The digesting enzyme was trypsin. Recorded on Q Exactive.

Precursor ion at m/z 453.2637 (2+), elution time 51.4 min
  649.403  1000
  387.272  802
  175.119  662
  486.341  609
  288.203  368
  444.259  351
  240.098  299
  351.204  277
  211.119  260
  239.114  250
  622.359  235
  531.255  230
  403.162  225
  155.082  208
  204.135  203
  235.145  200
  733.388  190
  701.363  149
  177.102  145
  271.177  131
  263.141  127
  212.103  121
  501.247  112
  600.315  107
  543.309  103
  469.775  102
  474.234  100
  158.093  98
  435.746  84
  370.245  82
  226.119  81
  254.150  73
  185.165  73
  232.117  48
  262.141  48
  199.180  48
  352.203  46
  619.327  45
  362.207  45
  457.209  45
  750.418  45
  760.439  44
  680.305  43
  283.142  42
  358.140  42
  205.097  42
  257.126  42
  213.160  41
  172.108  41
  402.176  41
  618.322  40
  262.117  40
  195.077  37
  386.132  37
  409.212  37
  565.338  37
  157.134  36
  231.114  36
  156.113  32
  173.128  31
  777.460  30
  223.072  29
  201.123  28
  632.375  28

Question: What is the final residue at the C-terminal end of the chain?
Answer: Arginine (R)

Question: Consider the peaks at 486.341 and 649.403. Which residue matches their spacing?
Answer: That is a gap of 163.062, so it matches tyrosine (Y) (residue mass 163.063).

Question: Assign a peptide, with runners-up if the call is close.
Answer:
- QQYVVLR: 99%

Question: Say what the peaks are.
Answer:
* 158.093 = y1-NH3+
* 175.119 = y1+
* 185.165 = int. VL-CO
* 213.160 = int. VL
* 235.145 = int. YV-CO
* 239.114 = b2-H2O+
* 240.098 = b2-NH3+
* 257.126 = b2+
* 263.141 = int. YV
* 271.177 = y2-NH3+
* 288.203 = y2+
* 362.207 = int. YVV
* 370.245 = y3-NH3+
* 387.272 = y3+
* 402.176 = b3-H2O+
* 403.162 = b3-NH3+
* 444.259 = precursor-H2O++
* 486.341 = y4+
* 501.247 = b4-H2O+
* 600.315 = b5-H2O+
* 618.322 = b5+
* 632.375 = y5-NH3+
* 649.403 = y5+
* 760.439 = y6-NH3+
* 777.460 = y6+

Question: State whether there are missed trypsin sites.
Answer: Zero.

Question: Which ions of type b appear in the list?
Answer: b2 and b5.